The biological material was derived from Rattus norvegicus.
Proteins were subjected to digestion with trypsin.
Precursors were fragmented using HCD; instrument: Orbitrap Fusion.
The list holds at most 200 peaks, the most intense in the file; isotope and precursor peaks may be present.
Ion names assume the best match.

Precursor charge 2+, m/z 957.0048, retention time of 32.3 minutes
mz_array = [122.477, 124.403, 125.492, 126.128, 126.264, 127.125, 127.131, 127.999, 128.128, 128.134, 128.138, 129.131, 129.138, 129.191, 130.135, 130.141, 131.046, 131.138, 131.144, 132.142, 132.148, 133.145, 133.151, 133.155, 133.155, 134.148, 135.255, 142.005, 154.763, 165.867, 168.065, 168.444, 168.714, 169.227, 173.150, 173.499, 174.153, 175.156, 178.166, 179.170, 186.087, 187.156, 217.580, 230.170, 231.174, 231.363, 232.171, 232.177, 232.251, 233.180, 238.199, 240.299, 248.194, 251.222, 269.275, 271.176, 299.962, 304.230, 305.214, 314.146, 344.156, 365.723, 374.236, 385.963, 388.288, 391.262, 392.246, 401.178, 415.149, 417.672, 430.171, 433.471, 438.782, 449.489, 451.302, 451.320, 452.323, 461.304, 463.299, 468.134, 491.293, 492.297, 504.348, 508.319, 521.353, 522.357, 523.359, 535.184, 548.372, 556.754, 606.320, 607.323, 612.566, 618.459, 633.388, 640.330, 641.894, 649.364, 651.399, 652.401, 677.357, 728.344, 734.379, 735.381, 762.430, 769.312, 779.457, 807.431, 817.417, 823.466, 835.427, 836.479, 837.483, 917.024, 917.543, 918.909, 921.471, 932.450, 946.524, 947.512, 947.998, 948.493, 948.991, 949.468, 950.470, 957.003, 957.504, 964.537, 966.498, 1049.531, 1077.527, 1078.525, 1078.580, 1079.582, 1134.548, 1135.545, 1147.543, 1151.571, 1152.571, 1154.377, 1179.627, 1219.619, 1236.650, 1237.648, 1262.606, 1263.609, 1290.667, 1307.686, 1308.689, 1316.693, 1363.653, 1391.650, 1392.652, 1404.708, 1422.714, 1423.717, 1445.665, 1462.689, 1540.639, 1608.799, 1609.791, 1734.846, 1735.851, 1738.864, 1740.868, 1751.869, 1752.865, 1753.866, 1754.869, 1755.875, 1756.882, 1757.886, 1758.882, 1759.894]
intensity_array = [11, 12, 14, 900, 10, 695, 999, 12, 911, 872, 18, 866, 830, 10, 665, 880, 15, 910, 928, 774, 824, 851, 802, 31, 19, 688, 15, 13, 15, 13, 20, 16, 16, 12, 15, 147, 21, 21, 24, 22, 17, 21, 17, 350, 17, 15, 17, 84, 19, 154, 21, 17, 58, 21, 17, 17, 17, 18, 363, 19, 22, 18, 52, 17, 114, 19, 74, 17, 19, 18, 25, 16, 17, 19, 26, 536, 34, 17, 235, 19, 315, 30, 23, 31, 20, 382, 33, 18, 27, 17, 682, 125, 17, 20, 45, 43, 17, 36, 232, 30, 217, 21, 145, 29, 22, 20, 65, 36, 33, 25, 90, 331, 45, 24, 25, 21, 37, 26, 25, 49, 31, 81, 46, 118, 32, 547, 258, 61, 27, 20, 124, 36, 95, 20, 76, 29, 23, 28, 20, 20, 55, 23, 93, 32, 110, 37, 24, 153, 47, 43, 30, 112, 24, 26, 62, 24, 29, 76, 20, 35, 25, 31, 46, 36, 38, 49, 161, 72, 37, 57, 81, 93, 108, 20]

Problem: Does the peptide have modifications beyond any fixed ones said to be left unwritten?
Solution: Yes, specifically a TMTpro tag on the N-terminus and a TMTpro tag on K12.

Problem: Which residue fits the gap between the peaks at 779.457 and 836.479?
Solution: The residue matching the gap of 57.022 is glycine (G), residue mass 57.021.

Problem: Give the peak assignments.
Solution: [(451.320, "y1 +K(tmtpro)"), (522.357, "y2 +A"), (651.399, "y3 +E"), (779.457, "y4 +Q"), (836.479, "y5 +G"), (964.537, "y6 +Q"), (1078.580, "y7 +N"), (1179.627, "y8 +T"), (1236.650, "y9 +G"), (1307.686, "y10 +A"), (1422.714, "y11 +D"), (491.293, "b1 +(tmtpro)-W"), (606.320, "b2 +D"), (677.357, "b3 +A"), (734.379, "b4 +G"), (835.427, "b5 +T"), (949.468, "b6 +N"), (1077.527, "b7 +Q"), (1134.548, "b8 +G"), (1262.606, "b9 +Q"), (1391.650, "b10 +E"), (1462.689, "b11 +A"), (504.348, "y2-H2O"), (633.388, "y3-H2O"), (762.430, "y4-NH3"), (946.524, "y6-H2O"), (947.512, "y6-NH3"), (1219.619, "y9-NH3"), (1290.667, "y10-NH3"), (1404.708, "y11-H2O"), (817.417, "b5-H2O"), (932.450, "b6-NH3"), (1445.665, "b11-NH3"), (463.299, "a1"), (649.364, "a3"), (807.431, "a5"), (921.471, "a6"), (1049.531, "a7"), (1363.653, "a10"), (947.998, "precursor-H2O²⁺"), (948.493, "precursor-NH3²⁺"), (957.003, "precursor²⁺"), (186.087, "int QG"), (314.146, "int QGQ"), (344.156, "int TNQ"), (401.178, "int GTNQ"), (305.214, "intact tag"), (126.128, "reporter"), (127.125, "reporter"), (127.131, "reporter"), (128.128, "reporter"), (128.134, "reporter"), (128.138, "reporter"), (129.131, "reporter"), (129.138, "reporter"), (130.135, "reporter"), (130.141, "reporter"), (131.138, "reporter"), (131.144, "reporter"), (132.142, "reporter"), (132.148, "reporter"), (133.145, "reporter"), (133.151, "reporter"), (133.155, "reporter"), (133.155, "reporter"), (134.148, "reporter"), (452.323, "y1 M+1"), (492.297, "b1 M+1"), (523.359, "y2 M+1"), (607.323, "b2 M+1"), (652.401, "y3 M+1"), (735.381, "b4 M+1"), (837.483, "y5 M+1"), (948.991, "precursor-NH3²⁺ M+1"), (950.470, "b6 M+1"), (957.504, "precursor²⁺ M+1"), (1078.525, "b7 M+1"), (1079.582, "y7 M+1"), (1135.545, "b8 M+1"), (1237.648, "y9 M+1"), (1263.609, "b9 M+1"), (1308.689, "y10 M+1"), (1392.652, "b10 M+1"), (1423.717, "y11 M+1")]

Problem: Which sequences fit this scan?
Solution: (tmtpro)-WDAGTNQGQEAK(tmtpro), probability 99%

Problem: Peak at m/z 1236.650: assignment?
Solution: You are looking at y9 at m/z 1236.650, which corresponds to the last 9 residues (GTNQGQEAK), charge 1+.